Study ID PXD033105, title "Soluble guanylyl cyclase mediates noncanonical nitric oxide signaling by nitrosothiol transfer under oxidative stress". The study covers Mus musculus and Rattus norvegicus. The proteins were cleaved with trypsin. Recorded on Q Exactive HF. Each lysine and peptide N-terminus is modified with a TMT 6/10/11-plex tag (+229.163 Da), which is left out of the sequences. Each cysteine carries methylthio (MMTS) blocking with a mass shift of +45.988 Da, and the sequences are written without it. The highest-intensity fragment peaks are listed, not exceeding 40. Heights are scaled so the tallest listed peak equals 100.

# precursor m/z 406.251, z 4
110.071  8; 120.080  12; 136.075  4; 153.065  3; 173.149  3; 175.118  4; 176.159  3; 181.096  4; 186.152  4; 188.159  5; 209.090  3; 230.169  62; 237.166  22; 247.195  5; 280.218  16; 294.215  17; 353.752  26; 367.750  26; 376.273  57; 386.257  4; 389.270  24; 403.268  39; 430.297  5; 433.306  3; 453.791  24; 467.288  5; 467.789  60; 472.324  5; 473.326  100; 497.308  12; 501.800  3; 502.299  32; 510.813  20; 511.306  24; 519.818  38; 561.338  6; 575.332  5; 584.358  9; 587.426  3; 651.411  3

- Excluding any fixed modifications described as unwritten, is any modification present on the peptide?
  No modification to report.

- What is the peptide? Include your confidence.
  KFAESQPK (0.99)

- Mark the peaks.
  120.080 [imm(F)], 230.169 [whole tag], 237.166 [y2++], 294.215 [b1++], 367.750 [b2++], 376.273 [y1], 403.268 [b3++], 467.789 [b4++], 473.326 [y2], 502.299 [b5-H2O++], 511.306 [b5++], 575.332 [b6++], 584.358 [y3-NH3], 587.426 [b1]

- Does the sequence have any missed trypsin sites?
  1 in total, after K1.

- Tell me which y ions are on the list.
  y1 and y2.